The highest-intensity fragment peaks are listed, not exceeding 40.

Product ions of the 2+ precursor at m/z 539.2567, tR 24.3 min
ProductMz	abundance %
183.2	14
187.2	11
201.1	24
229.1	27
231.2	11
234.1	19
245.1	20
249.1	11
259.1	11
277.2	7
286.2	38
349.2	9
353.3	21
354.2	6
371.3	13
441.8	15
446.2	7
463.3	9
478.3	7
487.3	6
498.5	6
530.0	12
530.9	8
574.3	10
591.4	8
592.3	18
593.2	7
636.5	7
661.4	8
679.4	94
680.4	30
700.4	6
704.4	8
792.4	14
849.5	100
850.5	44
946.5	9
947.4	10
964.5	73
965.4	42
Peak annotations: 234.1 is y2 +SK, 349.2 is y3 +D, 478.3 is y4 +E, 592.3 is y5 +N, 679.4 is y6 +S, 792.4 is y7 +L, 849.5 is y8 +G, 964.5 is y9 +D, 229.1 is b2 +LD, 286.2 is b3 +G, 574.3 is y5-H2O, 661.4 is y6-H2O, 946.5 is y9-H2O, 947.4 is y9-NH3, 201.1 is a2, 371.3 is a4, 593.2 is y5 13C, 680.4 is y6 13C, 850.5 is y8 13C, 965.4 is y9 13C
Sequences that fit:
1. LDGLSNEDSK (99%)
Calculated mass: 1076.4986 Da; Mass error: +0.2 ppm; Residues the ladder does not order: S9-K10

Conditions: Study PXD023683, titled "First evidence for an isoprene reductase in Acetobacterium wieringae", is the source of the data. Protease used: trypsin. How were the spectra acquired? On Orbitrap Fusion Lumos, using HCD. Fragment masses are of low resolution, good to about 0.5 m/z.